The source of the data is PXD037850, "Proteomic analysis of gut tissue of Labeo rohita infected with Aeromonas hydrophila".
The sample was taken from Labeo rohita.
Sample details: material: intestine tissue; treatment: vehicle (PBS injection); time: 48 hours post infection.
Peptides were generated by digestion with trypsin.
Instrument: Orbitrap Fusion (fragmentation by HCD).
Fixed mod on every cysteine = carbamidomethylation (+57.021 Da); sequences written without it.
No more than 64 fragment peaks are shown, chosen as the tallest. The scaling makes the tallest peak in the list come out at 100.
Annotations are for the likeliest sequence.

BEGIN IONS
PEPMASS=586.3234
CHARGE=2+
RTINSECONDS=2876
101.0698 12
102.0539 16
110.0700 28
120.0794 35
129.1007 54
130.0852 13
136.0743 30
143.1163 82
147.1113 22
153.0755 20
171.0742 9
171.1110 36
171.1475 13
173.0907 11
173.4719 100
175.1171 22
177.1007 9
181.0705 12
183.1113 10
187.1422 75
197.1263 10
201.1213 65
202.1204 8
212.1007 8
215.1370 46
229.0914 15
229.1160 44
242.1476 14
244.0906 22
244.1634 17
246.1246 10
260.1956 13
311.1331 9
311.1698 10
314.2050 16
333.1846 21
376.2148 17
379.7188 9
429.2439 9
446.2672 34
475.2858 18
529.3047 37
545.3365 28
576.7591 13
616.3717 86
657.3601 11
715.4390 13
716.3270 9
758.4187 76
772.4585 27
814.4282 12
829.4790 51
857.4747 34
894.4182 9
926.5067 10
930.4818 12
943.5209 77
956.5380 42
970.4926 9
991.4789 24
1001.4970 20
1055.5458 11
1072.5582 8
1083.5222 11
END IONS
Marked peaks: y1 at 175.1171, y3 at 333.1846, y4 at 446.2672, y5 at 545.3365, y6 at 616.3717, y7 at 715.4390, y8 at 772.4585, y9 at 829.4790, y10 at 943.5209, y11 at 1072.5582, b2 at 229.1160, y4-NH3 at 429.2439, y11-NH3 at 1055.5458, a2 at 201.1213, internal-NGG at 229.0914, internal-VLT at 314.2050, immonium E at 102.0539
Top hit: VENGGVAVLTGR
Posterior probability: 0.99
PTMs: none
Formula: C49H86N16O17
Monoisotopic mass: 1170.6357 Da
Precursor mass error: -2.9 ppm
Matched intensity: 33%
Cleavages seen: 10 of 11
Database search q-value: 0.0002
Stretches of unproven order: T10-G11